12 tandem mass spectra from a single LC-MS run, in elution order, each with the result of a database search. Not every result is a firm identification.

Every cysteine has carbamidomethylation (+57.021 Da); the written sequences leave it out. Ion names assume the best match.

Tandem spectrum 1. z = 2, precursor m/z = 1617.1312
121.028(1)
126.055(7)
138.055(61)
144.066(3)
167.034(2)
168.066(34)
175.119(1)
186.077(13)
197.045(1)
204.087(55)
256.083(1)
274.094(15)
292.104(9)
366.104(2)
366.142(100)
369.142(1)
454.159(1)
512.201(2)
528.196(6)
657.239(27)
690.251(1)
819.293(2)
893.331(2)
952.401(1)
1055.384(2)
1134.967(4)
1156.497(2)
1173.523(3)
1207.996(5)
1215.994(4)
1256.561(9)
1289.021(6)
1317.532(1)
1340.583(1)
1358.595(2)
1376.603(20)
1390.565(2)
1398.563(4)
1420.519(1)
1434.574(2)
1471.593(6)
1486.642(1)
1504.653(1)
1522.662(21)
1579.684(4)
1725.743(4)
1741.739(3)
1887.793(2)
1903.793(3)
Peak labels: no ion series assigned
Match: no peptide assigned

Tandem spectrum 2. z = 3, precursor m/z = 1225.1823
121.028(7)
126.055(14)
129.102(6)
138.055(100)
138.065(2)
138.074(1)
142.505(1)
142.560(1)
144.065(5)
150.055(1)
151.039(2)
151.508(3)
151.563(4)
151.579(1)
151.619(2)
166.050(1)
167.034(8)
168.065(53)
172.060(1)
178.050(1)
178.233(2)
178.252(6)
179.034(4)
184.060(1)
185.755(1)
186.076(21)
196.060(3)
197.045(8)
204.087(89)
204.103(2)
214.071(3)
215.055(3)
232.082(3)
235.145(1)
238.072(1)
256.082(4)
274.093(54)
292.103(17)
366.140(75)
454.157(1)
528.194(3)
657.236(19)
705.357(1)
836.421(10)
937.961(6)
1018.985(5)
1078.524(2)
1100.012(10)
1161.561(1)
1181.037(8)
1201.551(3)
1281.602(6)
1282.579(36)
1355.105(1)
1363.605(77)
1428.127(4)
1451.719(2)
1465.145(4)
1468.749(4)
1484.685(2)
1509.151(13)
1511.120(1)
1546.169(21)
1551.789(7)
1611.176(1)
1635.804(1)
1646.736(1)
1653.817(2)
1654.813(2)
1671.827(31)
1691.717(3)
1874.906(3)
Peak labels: no ion series assigned
Match: unknown

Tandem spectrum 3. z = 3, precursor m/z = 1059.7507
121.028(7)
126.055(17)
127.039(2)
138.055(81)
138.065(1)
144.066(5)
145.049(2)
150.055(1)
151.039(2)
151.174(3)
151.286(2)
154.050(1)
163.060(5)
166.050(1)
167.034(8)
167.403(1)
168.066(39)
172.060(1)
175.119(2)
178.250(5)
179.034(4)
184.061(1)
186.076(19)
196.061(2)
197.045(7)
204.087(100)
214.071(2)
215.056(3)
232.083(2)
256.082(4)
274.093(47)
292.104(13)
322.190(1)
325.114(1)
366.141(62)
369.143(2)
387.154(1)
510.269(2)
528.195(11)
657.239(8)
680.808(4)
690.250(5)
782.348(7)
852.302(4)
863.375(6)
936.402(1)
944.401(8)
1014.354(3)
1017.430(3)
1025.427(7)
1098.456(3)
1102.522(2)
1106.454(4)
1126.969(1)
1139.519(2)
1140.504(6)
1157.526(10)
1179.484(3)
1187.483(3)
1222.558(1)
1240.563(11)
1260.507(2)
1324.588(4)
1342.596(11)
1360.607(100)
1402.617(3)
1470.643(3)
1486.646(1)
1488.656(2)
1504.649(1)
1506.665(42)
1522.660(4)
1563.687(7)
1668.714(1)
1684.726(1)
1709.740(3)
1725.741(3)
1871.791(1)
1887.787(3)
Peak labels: 175.119 y1 +R, 322.190 y2 +F, 510.269 y4 +ST, 387.154 b3 +EEQ, 369.143 b3-H2O, 138.055 HexNAc fragment, 144.066 HexNAc fragment, 168.066 HexNAc-2H2O, 186.076 HexNAc-H2O, 204.087 HexNAc, 274.093 NeuAc-H2O, 292.104 NeuAc, 366.141 HexHexNAc, 528.195 Hex2HexNAc, 657.239 HexHexNAcNeuAc, 680.808 Y1 2+, 782.348 Y2 2+, 863.375 Y3 2+, 944.401 Y4 2+, 1025.427 Y5 2+, 1157.526 Y0, 1360.607 Y1, 1506.665 Y1+Fuc, 1563.687 Y2, 1709.740 Y2+Fuc, 1725.741 Y3, 1887.787 Y4
Match: EEQFN(HexNAc3Hex6Fuc1NeuAc1)STFR selected as M+1
Chance of being right: 0.90
Formula: C127H198N18O75

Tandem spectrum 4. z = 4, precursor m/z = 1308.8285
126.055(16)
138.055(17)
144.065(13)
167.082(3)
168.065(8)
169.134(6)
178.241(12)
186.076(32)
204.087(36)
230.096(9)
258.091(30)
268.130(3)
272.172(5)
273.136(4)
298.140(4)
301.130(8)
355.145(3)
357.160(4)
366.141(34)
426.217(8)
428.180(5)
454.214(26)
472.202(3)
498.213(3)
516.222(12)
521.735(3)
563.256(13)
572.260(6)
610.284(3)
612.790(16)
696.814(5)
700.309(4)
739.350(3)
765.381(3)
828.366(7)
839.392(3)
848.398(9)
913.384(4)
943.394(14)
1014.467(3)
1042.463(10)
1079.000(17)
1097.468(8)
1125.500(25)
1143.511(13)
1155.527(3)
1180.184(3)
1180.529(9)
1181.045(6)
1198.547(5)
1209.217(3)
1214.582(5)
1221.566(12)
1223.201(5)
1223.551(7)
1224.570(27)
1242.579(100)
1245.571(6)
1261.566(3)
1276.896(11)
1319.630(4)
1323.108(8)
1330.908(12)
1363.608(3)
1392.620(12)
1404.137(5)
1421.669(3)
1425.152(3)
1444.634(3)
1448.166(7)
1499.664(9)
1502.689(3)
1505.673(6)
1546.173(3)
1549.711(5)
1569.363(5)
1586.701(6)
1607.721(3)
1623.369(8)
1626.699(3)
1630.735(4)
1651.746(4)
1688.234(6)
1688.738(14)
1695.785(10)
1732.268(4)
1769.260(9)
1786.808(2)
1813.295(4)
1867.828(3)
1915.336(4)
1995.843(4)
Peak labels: no ion series assigned
Match: no peptide assigned

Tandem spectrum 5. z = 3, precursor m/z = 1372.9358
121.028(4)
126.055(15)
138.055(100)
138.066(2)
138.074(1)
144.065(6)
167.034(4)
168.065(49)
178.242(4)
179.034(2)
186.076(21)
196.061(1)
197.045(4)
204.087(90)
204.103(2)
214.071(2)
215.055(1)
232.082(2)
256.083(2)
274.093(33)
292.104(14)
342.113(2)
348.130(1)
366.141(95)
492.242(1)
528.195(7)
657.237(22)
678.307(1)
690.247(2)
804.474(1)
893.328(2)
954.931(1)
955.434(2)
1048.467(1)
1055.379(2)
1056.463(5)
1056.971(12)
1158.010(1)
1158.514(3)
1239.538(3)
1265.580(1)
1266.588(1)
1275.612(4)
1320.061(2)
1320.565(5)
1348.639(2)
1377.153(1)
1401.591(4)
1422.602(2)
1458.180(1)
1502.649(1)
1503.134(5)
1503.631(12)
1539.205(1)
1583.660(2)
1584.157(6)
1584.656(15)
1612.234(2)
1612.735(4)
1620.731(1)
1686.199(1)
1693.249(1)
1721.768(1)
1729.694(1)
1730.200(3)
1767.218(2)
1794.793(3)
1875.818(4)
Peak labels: no ion series assigned
Match: no confident match

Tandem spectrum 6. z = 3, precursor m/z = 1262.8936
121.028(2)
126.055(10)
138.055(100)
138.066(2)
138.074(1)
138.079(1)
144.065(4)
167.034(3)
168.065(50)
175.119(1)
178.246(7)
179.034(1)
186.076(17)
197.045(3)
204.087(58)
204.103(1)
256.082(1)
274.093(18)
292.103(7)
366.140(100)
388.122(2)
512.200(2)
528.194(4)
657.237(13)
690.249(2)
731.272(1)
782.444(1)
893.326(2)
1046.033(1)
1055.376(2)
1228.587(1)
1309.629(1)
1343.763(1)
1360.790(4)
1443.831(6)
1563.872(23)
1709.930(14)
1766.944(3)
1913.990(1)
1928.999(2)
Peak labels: no ion series assigned
Match: unidentified

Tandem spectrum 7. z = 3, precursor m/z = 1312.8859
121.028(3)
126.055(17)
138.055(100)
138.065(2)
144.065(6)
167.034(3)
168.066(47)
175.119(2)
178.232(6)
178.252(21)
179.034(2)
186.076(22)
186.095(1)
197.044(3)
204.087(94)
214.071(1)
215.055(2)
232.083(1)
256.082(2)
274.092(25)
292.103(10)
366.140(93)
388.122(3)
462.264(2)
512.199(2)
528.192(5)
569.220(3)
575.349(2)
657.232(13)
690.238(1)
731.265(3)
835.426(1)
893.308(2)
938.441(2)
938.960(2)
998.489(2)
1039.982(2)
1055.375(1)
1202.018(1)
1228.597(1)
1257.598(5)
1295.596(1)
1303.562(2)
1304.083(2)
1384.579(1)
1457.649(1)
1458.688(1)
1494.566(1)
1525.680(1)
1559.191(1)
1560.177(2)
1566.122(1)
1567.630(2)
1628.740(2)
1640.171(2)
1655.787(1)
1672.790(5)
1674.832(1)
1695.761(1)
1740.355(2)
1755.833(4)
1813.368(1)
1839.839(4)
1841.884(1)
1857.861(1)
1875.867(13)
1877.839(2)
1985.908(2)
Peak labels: 175.119 y1 +R, 462.264 y4 +SSL, 575.349 y5 +L, 835.426 y7 +ME, 998.489 y8 +Y, 1257.598 y11 +STA, 138.055 HexNAc fragment, 144.065 HexNAc fragment, 168.066 HexNAc-2H2O, 186.076 HexNAc-H2O, 204.087 HexNAc, 274.092 NeuAc-H2O, 292.103 NeuAc, 366.140 HexHexNAc, 512.199 HexHexNAcFuc, 528.192 Hex2HexNAc, 657.232 HexHexNAcNeuAc, 938.441 Y1 2+, 1039.982 Y2 2+, 1672.790 Y0, 1875.867 Y1
Match: N(HexNAc5Hex5Fuc1NeuAc1)TSISTAYMELSSLR selected as M+1
Chance of being right: 0.90
Formula: C157H259N25O88S

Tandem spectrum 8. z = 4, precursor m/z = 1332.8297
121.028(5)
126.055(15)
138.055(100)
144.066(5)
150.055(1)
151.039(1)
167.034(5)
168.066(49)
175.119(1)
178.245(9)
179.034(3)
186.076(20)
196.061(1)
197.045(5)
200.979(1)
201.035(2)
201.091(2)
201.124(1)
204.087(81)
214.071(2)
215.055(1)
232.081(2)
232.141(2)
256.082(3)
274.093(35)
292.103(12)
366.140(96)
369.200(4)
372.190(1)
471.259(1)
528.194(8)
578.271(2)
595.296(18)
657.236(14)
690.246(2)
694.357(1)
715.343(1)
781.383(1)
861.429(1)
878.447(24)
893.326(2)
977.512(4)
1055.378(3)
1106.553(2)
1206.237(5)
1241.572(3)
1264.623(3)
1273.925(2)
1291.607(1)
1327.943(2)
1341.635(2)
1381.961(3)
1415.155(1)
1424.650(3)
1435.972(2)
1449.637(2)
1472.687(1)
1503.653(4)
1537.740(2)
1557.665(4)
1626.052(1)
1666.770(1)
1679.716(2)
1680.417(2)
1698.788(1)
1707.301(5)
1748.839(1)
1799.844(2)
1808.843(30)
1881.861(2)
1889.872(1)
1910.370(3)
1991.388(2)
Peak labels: 175.119 y1 +R, 232.141 y2 +G, 369.200 y3 +H, 595.296 y5 +PE, 694.357 y6 +V, 781.383 y7 +S, 878.447 y8 +P, 977.512 y9 +V, 1106.553 y10 +E, 1264.623 y12 +GT, 1424.650 y13 +C, 1537.740 y14 +L, 1666.770 y15 +E, 1881.861 y17 +SQ, 1241.572 y23 2+, 1341.635 y25 2+ +TV, 1415.155 y26 2+ +F, 201.124 b2 +SL, 372.190 b4 +GN, 471.259 b5 +V, 578.271 y5-NH3, 861.429 y8-NH3, 715.343 b7-NH3, 138.055 HexNAc fragment, 144.066 HexNAc fragment, 168.066 HexNAc-2H2O, 186.076 HexNAc-H2O, 204.087 HexNAc, 366.140 HexHexNAc, 528.194 Hex2HexNAc, 1206.237 Y1 3+, 1273.925 Y2 3+, 1327.943 Y3 3+, 1381.961 Y4 3+, 1435.972 Y5 3+, 1707.301 Y0 2+, 1808.843 Y1 2+, 1910.370 Y2 2+, 1991.388 Y3 2+
Match: SLGNVNFTVSAEALESQELCGTEVPSVPEHGR with an N-glycan of about 1915 Da, composition not settled
Chance of being right: 0.90

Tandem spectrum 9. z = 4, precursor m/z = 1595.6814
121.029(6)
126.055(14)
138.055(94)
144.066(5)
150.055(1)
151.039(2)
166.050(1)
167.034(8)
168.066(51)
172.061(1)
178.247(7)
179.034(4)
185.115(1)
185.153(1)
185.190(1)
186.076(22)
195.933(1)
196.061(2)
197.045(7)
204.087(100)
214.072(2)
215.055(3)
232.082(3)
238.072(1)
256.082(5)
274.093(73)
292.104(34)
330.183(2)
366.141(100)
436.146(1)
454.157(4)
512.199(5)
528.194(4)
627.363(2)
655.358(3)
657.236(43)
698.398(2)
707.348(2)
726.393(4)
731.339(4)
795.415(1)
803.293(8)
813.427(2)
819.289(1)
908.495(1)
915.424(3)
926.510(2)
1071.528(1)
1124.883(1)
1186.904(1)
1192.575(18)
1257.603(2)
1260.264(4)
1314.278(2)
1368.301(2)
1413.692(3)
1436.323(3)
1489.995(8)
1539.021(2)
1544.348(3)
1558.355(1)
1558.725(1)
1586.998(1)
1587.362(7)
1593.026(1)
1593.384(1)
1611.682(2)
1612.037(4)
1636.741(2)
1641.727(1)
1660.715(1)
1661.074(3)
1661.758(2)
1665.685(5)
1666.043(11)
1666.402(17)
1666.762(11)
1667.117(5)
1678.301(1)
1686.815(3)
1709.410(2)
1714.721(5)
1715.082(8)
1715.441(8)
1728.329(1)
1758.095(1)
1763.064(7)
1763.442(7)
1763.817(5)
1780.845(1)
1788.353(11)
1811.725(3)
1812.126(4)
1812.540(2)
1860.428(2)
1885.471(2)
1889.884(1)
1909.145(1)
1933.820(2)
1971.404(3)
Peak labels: 731.339 y6, 915.424 y8 +PS, 1071.528 y9 +R, 1257.603 y10 +W, 1413.692 y12 +GV, 707.348 y12 2+, 655.358 b6, 726.393 b7 +A, 813.427 b8 +S, 926.510 b9 +I, 330.183 b3-H2O, 795.415 b8-H2O, 908.495 b9-H2O, 627.363 a6, 698.398 a7, 138.055 HexNAc fragment, 144.066 HexNAc fragment, 168.066 HexNAc-2H2O, 186.076 HexNAc-H2O, 204.087 HexNAc, 274.093 NeuAc-H2O, 292.104 NeuAc, 366.141 HexHexNAc, 512.199 HexHexNAcFuc, 528.194 Hex2HexNAc, 657.236 HexHexNAcNeuAc, 1124.883 Y0 3+, 1192.575 Y1 3+, 1260.264 Y2 3+, 1314.278 Y3 3+, 1368.301 Y4 3+, 1686.815 Y0 2+, 1788.353 Y1 2+, 1889.884 Y2 2+
Match: FSLLGHASISCTVEN(HexNAc5Hex6Fuc1NeuAc3)ETIGVWRPSPPTCEK
Chance of being right: 0.90
Formula: C262H416N48O130S2; Error: +1.7 ppm

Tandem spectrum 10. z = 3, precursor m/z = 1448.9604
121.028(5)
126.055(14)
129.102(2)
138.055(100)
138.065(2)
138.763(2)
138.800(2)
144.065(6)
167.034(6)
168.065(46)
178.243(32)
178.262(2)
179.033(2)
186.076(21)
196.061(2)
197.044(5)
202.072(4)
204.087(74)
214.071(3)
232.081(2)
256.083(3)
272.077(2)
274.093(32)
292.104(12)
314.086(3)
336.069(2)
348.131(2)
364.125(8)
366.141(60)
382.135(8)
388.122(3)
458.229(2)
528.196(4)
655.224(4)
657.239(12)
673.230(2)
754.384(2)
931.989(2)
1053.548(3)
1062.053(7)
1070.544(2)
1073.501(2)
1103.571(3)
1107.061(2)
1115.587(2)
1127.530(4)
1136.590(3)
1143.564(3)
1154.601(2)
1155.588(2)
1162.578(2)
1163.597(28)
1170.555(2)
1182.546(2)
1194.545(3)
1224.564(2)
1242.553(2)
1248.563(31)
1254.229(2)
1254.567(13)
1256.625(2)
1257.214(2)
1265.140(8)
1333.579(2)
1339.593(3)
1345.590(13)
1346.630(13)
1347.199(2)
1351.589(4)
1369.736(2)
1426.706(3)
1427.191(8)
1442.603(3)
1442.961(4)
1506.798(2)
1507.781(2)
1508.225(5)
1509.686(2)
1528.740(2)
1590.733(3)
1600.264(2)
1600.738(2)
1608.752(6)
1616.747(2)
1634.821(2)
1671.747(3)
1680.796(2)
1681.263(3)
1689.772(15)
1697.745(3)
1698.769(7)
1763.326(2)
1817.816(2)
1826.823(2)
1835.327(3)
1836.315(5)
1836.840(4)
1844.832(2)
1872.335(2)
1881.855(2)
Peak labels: 754.384 y6, 458.229 b4, 1143.564 b10, 1369.736 b12 +IL, 1506.798 b13 +H, 931.989 b16 2+ +QVE, 129.102 y1-H2O, 138.055 HexNAc fragment, 144.065 HexNAc fragment, 168.065 HexNAc-2H2O, 186.076 HexNAc-H2O, 204.087 HexNAc, 274.093 NeuAc-H2O, 292.104 NeuAc, 366.141 HexHexNAc, 528.196 Hex2HexNAc, 657.239 HexHexNAcNeuAc, 1062.053 Y0 2+, 1163.597 Y1 2+, 1265.140 Y2 2+, 1427.191 Y4 2+, 1508.225 Y5 2+
Match: VDKDLQSLEDILHQVENK carrying about 2222 Da of N-glycan of unsettled composition
Chance of being right: 0.90

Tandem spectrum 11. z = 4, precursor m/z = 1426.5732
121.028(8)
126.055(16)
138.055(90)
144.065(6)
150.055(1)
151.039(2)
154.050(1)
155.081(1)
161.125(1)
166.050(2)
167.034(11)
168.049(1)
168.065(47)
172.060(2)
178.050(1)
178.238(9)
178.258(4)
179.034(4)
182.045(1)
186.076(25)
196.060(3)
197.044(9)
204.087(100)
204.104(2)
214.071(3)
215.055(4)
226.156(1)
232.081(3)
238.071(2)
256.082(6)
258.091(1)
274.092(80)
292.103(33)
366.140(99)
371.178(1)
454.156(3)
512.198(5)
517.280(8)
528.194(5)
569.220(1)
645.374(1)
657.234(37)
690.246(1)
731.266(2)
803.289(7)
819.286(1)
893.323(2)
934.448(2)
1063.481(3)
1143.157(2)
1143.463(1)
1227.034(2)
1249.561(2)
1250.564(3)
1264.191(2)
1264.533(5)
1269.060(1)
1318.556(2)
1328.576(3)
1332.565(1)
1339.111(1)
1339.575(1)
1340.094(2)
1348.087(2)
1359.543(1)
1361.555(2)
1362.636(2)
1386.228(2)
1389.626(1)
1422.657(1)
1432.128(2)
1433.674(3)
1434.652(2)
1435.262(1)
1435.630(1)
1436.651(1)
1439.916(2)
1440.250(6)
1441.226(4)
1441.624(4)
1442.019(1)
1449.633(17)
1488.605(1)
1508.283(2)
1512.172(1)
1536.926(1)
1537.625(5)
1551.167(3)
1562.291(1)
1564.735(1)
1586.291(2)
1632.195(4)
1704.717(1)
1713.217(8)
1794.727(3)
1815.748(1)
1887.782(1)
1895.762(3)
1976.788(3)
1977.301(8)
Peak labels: 517.280 y4, 645.374 y5 +K, 934.448 y7 +EC, 1063.481 y8 +E, 1249.561 y9 +W, 1362.636 y10 +L, 1433.674 y11 +A, 1564.735 y12 +M, 1227.034 y20 2+, 138.055 HexNAc fragment, 144.065 HexNAc fragment, 168.065 HexNAc-2H2O, 186.076 HexNAc-H2O, 204.087 HexNAc, 274.092 NeuAc-H2O, 292.103 NeuAc, 366.140 HexHexNAc, 512.198 HexHexNAcFuc, 528.194 Hex2HexNAc, 657.234 HexHexNAcNeuAc, 1348.087 Y0 2+, 1449.633 Y1 2+, 1551.167 Y2 2+, 1632.195 Y3 2+, 1713.217 Y4 2+, 155.081 int(PG), 258.091 int(PC), 1250.564 y9 13C
Match: ELPGVCN(HexNAc5Hex6Fuc1NeuAc3)ETMMALWEECKPCLK selected as M+1
Chance of being right: 0.90
Formula: C229H369N37O119S5

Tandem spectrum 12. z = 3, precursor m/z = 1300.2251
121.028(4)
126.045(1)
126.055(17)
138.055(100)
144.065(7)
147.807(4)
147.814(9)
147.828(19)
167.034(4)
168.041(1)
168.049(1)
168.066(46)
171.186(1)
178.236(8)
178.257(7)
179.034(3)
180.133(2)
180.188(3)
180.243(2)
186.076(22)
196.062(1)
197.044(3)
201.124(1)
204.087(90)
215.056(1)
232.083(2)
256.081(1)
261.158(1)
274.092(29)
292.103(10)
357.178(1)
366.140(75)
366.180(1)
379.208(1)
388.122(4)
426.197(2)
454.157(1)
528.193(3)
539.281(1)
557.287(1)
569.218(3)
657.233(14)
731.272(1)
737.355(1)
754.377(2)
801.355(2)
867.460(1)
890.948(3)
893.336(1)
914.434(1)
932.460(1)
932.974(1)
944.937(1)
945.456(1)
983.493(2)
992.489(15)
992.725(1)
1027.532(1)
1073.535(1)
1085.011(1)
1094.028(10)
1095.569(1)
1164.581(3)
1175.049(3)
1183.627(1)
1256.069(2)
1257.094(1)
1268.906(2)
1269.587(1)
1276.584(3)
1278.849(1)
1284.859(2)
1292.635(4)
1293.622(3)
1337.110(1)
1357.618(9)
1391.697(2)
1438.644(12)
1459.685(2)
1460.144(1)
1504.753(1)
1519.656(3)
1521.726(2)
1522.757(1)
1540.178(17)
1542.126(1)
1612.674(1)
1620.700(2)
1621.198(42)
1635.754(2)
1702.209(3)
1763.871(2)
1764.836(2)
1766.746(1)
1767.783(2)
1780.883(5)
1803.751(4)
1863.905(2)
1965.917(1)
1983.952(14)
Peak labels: 754.377 y6, 867.460 y7 +L, 1095.569 y9 +DI, 357.178 b3 +DLQ, 557.287 b5 +SL, 801.355 b7 +ED, 914.434 b8 +I, 1027.532 b9 +L, 1164.581 b10 +H, 1292.635 b11 +Q, 1391.697 b12 +V, 737.355 y6-NH3, 426.197 b4-H2O, 539.281 b5-H2O, 201.124 a2, 138.055 HexNAc fragment, 144.065 HexNAc fragment, 168.066 HexNAc-2H2O, 186.076 HexNAc-H2O, 204.087 HexNAc, 274.092 NeuAc-H2O, 292.103 NeuAc, 366.140 HexHexNAc, 528.193 Hex2HexNAc, 657.233 HexHexNAcNeuAc, 890.948 Y0 2+, 992.489 Y1 2+, 1094.028 Y2 2+, 1175.049 Y3 2+, 1256.069 Y4 2+, 1337.110 Y5 2+, 1780.883 Y0, 1983.952 Y1, 379.208 int(LHQ)
Match: DLQSLEDILHQVEN(HexNAc5Hex5NeuAc1)K selected as M+1
Chance of being right: 0.90
Formula: C157H257N27O86

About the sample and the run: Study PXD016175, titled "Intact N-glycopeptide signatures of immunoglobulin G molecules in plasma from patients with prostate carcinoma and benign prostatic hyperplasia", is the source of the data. This sample is of Homo sapiens origin. The sample: material: blood plasma, purified IgG; clinical group: prostate carcinoma; extract: HILIC N-glycopeptide enrichment. Cleavage enzyme: trypsin. MS/MS on Orbitrap Fusion Lumos, fragmentation by HCD.